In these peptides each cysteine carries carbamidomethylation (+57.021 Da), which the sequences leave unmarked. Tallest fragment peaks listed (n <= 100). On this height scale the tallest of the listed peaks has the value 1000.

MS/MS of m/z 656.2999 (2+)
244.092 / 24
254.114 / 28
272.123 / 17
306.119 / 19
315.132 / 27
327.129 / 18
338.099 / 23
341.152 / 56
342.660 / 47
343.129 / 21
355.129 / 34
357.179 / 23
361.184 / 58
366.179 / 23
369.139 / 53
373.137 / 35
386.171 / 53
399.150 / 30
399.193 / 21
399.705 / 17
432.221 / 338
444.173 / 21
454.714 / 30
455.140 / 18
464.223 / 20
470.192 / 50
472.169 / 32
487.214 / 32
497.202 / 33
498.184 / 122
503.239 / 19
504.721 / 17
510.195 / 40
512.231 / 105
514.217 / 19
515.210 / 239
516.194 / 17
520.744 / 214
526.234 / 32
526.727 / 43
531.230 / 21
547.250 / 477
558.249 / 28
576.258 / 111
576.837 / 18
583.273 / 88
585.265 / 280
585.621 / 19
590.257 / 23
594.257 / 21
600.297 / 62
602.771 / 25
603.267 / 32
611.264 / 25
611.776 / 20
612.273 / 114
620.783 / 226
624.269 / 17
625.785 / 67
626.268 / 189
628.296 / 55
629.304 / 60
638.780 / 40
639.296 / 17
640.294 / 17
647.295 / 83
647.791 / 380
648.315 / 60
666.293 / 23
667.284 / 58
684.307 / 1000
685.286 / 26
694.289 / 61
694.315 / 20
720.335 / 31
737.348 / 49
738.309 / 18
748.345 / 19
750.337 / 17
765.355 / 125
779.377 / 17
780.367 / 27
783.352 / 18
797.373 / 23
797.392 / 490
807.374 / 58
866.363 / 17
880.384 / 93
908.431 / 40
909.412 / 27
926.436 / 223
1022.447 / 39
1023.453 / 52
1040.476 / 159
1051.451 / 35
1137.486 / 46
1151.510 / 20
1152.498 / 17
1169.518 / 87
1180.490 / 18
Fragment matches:
y3	361.184
y4	432.221
y5	547.250
y6	684.307
y6(2+)	342.660
y7	797.392
y8	926.436
y9	1040.476
y9(2+)	520.744
y10	1169.518
y10(2+)	585.265
y11(2+)	620.783
b3	272.123
b4	386.171
b5	515.210
b6	628.296
b7	765.355
b8	880.384
b10	1022.447
b11	1137.486
y6-18	666.293
y6-17	667.284
y7-18	779.377
y7-17	780.367
y8-18	908.431
y8-17	909.412
y8-18(2+)	454.714
y9-17	1023.453
y9-17(2+)	512.231
y10-18	1151.510
y10-17	1152.498
y10-18(2+)	576.258
y11-18(2+)	611.776
y11-17(2+)	612.273
b3-18	254.114
b4-17	369.139
b5-18	497.202
b5-17	498.184
b6-17	611.264
a5	487.214
a6	600.297
p-18(2+)	647.295
p-17(2+)	647.791
EN internal	244.092
AEN internal	315.132
ENE-18 internal	355.129
NEL internal	357.179
LHD internal	366.179
ENE internal	373.137
AENE internal	444.173
ID: AAENELHDAADR
Reliability: confident
PTMs: none; Monoisotopic mass: 1310.5851 Da; Intensity explained: 78%; Bonds covered: 11 of 11; Neutral mass: 1310.585 Da; Residues whose order the peaks leave open: none

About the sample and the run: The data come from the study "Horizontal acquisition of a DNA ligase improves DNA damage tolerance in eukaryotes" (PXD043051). Sample: Adineta vaga. Conditions of this sample: material: whole animal soluble protein extract. Proteins were proteolysed with trypsin. Spectra from timsTOF Pro.